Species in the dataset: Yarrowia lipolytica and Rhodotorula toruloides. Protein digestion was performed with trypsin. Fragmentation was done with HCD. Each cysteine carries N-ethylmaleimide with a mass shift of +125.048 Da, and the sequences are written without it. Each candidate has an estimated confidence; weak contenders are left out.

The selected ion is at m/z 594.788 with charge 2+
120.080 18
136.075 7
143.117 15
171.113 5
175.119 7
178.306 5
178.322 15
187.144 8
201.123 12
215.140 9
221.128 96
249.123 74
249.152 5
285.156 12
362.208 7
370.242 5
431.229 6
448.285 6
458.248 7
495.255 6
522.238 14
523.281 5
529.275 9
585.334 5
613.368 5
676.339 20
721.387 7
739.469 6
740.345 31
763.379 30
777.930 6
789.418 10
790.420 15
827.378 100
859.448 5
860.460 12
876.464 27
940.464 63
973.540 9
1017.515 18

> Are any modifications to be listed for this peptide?
Yes. Mods: oxidation on M8.

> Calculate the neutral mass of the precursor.
Mass (neutral) 1187.561 Da, computed as (m/z − 1.00728) × 2.

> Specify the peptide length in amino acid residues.
Residue count: 10.

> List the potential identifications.
TFISFAAM[Oxidation]ER
Confidence: very high, 99%

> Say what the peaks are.
| m/z | ion |
|---|---|
| 175.119 | y1 |
| 522.238 | y4 |
| 740.345 | y6 |
| 827.378 | y7 |
| 940.464 | y8 |
| 249.123 | b2 |
| 362.208 | b3 |
| 529.275 | y5-64 |
| 763.379 | y7-64 |
| 876.464 | y8-64 |
| 431.229 | b4-18 |
| 221.128 | a2 |
| 201.123 | internal-IS |
| 120.080 | Imm-F |

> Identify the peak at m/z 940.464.
It is y8 at m/z 940.464: the last 8 residues (ISFAAMER), charge 1+.

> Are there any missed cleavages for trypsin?
Zero missed sites.

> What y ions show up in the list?
y1, y4, y6, y7 and y8.